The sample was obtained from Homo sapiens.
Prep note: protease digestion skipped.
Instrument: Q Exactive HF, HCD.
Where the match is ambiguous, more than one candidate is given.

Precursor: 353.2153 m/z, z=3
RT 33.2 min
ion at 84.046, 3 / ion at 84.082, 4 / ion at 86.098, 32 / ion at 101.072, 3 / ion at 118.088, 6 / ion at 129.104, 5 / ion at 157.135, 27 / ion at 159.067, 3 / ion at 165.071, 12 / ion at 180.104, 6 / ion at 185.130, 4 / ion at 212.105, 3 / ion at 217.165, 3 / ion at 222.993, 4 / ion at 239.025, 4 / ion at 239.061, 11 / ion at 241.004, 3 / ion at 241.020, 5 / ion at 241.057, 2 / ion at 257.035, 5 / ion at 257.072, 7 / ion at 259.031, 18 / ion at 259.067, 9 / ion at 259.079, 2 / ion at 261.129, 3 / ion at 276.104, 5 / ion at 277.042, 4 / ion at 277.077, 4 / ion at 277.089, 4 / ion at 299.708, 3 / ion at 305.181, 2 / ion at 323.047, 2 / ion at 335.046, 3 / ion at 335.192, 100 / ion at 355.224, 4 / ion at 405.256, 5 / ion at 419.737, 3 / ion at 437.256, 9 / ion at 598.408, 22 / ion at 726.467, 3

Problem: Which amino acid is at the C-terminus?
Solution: V, that is, valine.

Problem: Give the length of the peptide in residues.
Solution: It has 9 residues.

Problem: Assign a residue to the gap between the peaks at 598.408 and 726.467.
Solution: For a gap of 128.059, the match is glutamine (Q), with residue mass 128.059.

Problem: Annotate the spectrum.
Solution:
84.046,Q-17 immonium
84.082,K-17 immonium
86.098,L/I immonium
101.072,Q immonium
118.088,y1
157.135,a2
185.130,b2
299.708,y5^2
355.224,y6-17^2
405.256,y7-64^2
437.256,y7^2
598.408,y5
726.467,y6

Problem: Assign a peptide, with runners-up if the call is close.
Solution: ALM[Oxidation]QPVRKV - 99%